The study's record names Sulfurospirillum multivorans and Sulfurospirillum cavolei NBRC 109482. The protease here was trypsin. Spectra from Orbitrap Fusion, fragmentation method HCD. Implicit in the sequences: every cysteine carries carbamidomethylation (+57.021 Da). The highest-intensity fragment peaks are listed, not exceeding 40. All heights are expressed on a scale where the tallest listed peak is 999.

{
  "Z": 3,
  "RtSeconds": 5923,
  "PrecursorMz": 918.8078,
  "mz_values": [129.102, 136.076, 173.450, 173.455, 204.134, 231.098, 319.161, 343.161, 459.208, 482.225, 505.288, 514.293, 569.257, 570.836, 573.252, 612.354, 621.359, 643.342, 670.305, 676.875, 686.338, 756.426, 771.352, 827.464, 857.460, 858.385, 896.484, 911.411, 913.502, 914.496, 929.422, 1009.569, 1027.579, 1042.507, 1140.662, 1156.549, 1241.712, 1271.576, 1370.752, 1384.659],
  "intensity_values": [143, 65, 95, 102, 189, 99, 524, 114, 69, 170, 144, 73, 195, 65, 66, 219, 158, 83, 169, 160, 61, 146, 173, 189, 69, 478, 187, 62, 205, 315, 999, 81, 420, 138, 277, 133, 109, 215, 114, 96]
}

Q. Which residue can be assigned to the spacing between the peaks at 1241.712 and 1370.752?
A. The residue matching the gap of 129.040 is glutamate (E), residue mass 129.043.

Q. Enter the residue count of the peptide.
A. Residues: 26.

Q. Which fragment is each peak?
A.
- y1-18, 129.102
- imm Y, 136.076
- y2, 204.134
- int. TE, 231.098
- y3, 319.161
- int. LDN, 343.161
- int. TELD, 459.208
- y4, 482.225
- b10-18^2, 505.288
- b10^2, 514.293
- y5, 569.257
- b11^2, 570.836
- b12-18^2, 612.354
- b12^2, 621.359
- b6, 643.342
- y6, 670.305
- b13-18^2, 676.875
- b7, 756.426
- y7, 771.352
- b8, 827.464
- y8, 858.385
- b9-18, 896.484
- y9-18, 911.411
- b17^2, 913.502
- b9, 914.496
- y9, 929.422
- b10-18, 1009.569
- b10, 1027.579
- y10, 1042.507
- b11, 1140.662
- y11, 1156.549
- b12, 1241.712
- y12, 1271.576
- b13, 1370.752
- y13, 1384.659

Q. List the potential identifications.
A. KALQSDIASLLTELDNIASTTSYN(+0.98)GK - secure

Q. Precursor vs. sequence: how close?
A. The computed m/z is 918.8063; the error is therefore +1.6 ppm.

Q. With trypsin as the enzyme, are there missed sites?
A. 1 in total, after K1.

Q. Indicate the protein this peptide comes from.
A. Flagellin (SMUL_3194, A0AA86AP01, Sulfurospirillum multivorans), residues 110 to 135.

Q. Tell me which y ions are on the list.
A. y2, y3, y4, y5, y6, y7, y8, y9, y10, y11, y12 and y13.